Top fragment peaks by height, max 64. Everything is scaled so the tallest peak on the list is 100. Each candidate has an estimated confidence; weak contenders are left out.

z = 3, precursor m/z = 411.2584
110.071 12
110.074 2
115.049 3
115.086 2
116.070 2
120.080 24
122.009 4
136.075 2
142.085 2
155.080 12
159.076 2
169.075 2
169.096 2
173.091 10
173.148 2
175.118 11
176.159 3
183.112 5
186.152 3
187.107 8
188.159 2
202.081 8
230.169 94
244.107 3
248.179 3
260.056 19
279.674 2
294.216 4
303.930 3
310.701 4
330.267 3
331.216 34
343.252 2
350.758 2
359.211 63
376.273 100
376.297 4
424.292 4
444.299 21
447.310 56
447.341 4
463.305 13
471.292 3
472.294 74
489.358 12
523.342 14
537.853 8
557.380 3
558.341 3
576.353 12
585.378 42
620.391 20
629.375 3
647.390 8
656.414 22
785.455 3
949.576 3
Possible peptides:
  (+229.16)-ELIAEAK(+229.16) 0.95
Mods: a TMT 6/10/11-plex tag on the N-terminus and a TMT 6/10/11-plex tag on K7
Chemical formula: C50[13C]8H100N10[15N]2O16
Monoisotopic mass: 1230.7589 Da
Matched intensity: 68%
Residues whose order the peaks leave open: none
Labelled peaks: 376.273 y(1)+ | 447.310 y(2)+ | 576.353 y(3)+ | 647.390 y(4)+ | 359.211 b(1)+ | 472.294 b(2)+ | 585.378 b(3)+ | 656.414 b(4)+ | 785.455 b(5)+ | 558.341 y(3)-H2O+ | 279.674 y(3)-H2O++ | 629.375 y(4)-H2O+ | 331.216 a(1)+ | 444.299 a(2)+ | 557.380 a(3)+ | 230.169 cleaved tag

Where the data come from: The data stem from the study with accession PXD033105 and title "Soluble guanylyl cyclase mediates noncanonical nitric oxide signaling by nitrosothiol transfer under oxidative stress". Species in the dataset: Mus musculus and Rattus norvegicus. The digest was prepared with trypsin. Recorded on Q Exactive HF.